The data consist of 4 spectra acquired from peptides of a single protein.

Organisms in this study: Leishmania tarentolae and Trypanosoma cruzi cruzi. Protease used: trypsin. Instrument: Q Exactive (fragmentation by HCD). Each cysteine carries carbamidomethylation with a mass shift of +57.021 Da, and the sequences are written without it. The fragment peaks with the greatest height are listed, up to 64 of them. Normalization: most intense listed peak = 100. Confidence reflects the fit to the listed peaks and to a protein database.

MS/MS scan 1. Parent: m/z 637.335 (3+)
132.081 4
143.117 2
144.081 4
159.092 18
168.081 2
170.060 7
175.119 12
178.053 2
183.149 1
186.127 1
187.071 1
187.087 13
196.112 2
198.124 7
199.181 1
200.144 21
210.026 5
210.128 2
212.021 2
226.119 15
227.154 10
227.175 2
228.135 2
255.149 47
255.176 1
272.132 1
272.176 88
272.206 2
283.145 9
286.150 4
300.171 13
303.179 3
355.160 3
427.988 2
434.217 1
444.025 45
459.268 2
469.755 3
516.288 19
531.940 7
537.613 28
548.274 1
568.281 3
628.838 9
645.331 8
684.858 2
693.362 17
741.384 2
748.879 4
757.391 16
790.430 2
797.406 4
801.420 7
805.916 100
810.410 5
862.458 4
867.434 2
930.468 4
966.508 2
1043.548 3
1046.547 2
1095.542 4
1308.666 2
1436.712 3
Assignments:
y1 175.119
y2 303.179
y4 459.268
y5 516.288
y6 645.331
y8 801.420
y9 930.468
y10 1043.548
y12++ 628.838
y13++ 693.362
y14++ 757.391
y15++ 805.916
y15+++ 537.613
y16++ 862.458
b2 300.171
y2-NH3 286.150
y14-NH3++ 748.879
y15-NH3++ 797.406
a2 272.176
internal EG 187.071
internal PQ-CO 198.124
internal PQ 226.119
internal VQ 228.135
internal PQE 355.160
internal PQEGR 568.281
imm. W 159.092
Proposed peptide: WLPQEGRIEGVEGGVQR, very high, 99%

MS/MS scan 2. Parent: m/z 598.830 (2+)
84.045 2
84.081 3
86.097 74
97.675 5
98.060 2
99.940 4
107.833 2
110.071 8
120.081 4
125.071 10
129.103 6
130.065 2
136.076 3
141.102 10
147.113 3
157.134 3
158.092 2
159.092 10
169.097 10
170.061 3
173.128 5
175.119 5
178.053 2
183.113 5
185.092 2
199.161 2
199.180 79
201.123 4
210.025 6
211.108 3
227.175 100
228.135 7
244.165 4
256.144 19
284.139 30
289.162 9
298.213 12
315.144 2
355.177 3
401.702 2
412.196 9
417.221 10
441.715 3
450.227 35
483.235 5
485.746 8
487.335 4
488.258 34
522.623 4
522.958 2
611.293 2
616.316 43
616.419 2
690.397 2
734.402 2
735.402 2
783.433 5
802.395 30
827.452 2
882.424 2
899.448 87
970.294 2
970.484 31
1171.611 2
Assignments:
y1 175.119
y3 289.162
y4 417.221
y5 488.258
y6 616.316
y7 802.395
y7++ 401.702
y8 899.448
y8++ 450.227
y9 970.484
y9++ 485.746
b2 227.175
b3 298.213
y1-NH3 158.092
y8-NH3 882.424
y8-NH3++ 441.715
a2 199.180
internal AP-CO 141.102
internal AP 169.097
internal PW-CO 256.144
internal PW 284.139
internal WQ 315.144
internal APW 355.177
internal PWQ 412.196
internal APWQ 483.235
internal PWQAQ 611.293
imm. Q-NH3 84.045
imm. L/I 86.097
imm. W 159.092
Proposed peptide: LLAPWQAQGGR, very high, 99%

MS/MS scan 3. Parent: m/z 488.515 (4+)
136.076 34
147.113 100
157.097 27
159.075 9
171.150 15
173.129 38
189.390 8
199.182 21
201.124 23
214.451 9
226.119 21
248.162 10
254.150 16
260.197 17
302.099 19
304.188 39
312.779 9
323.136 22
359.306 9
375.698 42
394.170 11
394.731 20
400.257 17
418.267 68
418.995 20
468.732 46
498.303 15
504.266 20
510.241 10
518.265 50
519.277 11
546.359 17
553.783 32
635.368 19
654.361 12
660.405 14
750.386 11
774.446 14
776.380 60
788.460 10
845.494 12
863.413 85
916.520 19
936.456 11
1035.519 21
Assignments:
y1 147.113
y2 260.197
y4 418.267
y5 546.359
y6 660.405
y7 774.446
y8 845.494
y9 916.520
b4 498.303
b5 635.368
b6 750.386
b6++ 375.698
b8 936.456
b8++ 468.732
b9 1035.519
b9++ 518.265
b10++ 553.783
y4-H2O 400.257
y4-NH3++ 201.124
y15-NH3++ 776.380
a2 199.182
internal GV 157.097
internal GT 159.075
internal DEG 302.099
Proposed peptide: LLRDHDEGVAANNKGTIK, very high, 99%

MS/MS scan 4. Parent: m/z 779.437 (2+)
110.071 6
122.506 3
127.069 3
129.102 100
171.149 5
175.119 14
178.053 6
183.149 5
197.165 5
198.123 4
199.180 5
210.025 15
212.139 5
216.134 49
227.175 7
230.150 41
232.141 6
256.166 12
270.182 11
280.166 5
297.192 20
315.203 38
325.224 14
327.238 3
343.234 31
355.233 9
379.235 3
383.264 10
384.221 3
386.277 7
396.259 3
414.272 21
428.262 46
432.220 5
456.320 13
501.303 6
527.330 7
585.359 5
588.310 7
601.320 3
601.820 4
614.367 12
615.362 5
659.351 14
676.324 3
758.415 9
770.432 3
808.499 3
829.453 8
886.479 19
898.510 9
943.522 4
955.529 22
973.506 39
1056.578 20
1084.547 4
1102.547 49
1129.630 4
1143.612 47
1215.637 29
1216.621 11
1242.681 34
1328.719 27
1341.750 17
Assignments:
y1 175.119
y3 432.220
y5 588.310
y6 659.351
y7 758.415
y8 829.453
y9 886.479
y10 973.506
y11 1102.547
y12 1215.637
y13 1328.719
b2 230.150
b3 343.234
b4 456.320
b5 585.359
y11-H2O 1084.547
b2-H2O 212.139
b3-H2O 325.224
prec-H2O++ 770.432
Proposed peptide: TKLIESGAVAGVQER, very high, 99%

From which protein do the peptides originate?
Uncharacterized protein (LtaPh_0501300, A0A640K9F6, Leishmania tarentolae).

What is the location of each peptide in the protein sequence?
LLRDHDEGVAANNKGTIK (35-52), TKLIESGAVAGVQER (87-101), LLAPWQAQGGR (102-112), WLPQEGRIEGVEGGVQR (266-282).

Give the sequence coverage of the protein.
Residues covered: 61; residues in the protein: 338; coverage: 18%.